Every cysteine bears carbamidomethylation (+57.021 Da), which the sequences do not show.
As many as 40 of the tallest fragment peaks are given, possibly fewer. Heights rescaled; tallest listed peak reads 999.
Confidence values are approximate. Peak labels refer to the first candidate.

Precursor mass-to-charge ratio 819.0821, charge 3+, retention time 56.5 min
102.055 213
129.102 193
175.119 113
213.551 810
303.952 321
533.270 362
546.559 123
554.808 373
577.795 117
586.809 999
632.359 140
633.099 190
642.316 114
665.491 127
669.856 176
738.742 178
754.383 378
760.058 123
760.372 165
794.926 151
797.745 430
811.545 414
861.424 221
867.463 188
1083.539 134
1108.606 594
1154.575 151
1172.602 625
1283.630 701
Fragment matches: 102.06 [imm E], 175.12 [y1], 533.27 [b11-H2O++], 554.81 [y10-CH4SO++], 577.80 [b12++], 586.81 [y10++], 642.32 [b13++], 754.38 [b8], 760.37 [y6], 797.75 [p-CH4SO+++], 861.42 [y7], 867.46 [b9], 1083.54 [b11], 1108.61 [y10-CH4SO], 1154.58 [b12], 1172.60 [y10], 1283.63 [b13]
ID: GRPVSAADLSEAEPTLTHM(+15.99)SITR
Confidence: strong
Modified residues: oxidation on M19
Formula: C102H171N31O37S
Error: +2.9 ppm
Matched intensity: 67%
Bond coverage: 8 of 22
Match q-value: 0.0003
Protein: NAD-dependent protein deacetylase sirtuin-7 (Sirt7, Q8BKJ9)
Residues: 133-155
Species: Mus musculus
Residues whose order the peaks leave open: G1-D8, S10-E11, P14-L16, H18-T22

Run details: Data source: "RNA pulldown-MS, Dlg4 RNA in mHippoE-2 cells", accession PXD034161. Sample source (organism): Mus musculus. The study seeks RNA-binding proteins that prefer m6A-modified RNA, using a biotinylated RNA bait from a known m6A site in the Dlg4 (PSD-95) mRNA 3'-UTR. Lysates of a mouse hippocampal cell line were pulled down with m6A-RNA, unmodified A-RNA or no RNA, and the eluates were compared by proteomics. Conditions of this sample: strain: mHippoE-2; material: hippocampal cell line lysate; extract: RNA pulldown, streptavidin-agarose, biotin elution. Cleaved with trypsin. Instrument | Q Exactive HF.